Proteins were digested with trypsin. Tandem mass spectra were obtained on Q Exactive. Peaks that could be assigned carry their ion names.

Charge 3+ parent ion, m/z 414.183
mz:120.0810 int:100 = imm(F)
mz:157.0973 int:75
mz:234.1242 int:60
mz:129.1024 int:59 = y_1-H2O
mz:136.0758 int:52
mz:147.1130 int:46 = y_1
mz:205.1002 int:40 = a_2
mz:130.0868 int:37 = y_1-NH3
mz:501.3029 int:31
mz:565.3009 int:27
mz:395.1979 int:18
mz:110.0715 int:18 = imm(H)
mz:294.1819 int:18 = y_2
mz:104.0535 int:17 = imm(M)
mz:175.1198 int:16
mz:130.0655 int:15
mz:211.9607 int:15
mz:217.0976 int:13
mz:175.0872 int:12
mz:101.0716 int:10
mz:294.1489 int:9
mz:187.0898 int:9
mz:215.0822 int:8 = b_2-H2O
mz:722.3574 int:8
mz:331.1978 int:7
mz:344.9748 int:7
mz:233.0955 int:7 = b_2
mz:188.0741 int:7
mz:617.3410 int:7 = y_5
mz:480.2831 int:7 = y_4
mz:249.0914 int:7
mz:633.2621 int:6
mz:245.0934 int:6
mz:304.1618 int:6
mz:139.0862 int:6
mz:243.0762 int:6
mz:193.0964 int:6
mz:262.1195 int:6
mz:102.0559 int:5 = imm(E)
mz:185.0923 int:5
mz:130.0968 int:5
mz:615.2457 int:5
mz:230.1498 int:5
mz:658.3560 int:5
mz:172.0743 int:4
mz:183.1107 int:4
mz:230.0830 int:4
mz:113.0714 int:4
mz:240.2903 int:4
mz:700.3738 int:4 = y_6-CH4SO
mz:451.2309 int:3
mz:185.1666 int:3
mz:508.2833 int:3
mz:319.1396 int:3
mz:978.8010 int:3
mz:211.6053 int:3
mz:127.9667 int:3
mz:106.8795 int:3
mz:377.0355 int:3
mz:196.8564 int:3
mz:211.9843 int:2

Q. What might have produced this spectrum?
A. TMEDM[+15.9949]HSVFK (prob. 85%) / TM[+15.9949]EDMHSVFK (prob. 10%)

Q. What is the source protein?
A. Aspartate ammonia-lyase (ansB, P26899), residues 166 to 175.